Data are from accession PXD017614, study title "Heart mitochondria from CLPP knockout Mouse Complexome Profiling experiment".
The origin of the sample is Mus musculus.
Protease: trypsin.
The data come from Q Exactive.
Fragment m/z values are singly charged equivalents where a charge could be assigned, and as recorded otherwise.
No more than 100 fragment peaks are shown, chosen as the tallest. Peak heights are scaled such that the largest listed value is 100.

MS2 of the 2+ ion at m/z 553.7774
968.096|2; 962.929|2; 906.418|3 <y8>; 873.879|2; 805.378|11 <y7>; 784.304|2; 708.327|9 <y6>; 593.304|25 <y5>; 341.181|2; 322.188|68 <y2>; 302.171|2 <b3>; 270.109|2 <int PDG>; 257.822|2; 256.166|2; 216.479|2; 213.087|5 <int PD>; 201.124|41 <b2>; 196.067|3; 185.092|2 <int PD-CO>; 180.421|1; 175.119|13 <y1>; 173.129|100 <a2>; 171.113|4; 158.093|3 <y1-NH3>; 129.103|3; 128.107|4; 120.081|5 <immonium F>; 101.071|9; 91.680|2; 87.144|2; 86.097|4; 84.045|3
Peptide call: TVTPDGVDFR (high, 99%)
Elemental formula: C48H75N13O17
Calculated mass: 1105.5404 Da
Bonds covered: 6 of 9
Termini: one end was not made by the enzyme
Residues whose order the peaks leave open: T1-V2, G6-D8